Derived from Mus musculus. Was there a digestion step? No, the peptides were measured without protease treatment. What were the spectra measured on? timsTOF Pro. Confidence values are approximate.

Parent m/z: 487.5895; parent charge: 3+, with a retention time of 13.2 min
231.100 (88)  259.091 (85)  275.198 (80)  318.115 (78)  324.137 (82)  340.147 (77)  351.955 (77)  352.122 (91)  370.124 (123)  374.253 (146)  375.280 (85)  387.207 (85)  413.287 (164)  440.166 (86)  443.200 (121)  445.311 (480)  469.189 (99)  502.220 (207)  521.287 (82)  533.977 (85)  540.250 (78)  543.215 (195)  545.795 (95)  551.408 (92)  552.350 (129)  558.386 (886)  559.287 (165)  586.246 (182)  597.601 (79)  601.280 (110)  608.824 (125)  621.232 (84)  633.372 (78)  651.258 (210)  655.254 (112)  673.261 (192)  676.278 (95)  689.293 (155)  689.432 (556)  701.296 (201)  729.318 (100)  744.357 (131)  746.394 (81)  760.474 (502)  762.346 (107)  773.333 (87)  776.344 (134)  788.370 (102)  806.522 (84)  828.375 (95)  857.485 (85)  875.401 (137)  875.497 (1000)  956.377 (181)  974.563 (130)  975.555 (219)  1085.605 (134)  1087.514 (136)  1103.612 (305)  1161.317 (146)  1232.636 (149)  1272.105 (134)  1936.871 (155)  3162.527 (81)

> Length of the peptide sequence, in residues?
Peptide length = 13 residues.

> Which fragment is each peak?
445.31: y4, 558.39: y5, 689.43: y6, 760.47: y7, 875.50: y8, 974.56: y9, 1103.61: y10, 1232.64: y11, 701.30: b6, 1087.51: b10, 857.49: y8-H2O, 1085.61: y10-H2O, 340.15: b3-H2O, 469.19: b4-H2O, 387.21: internal AMLA

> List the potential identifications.
1) VEEEVDAMLAVKK - 0.99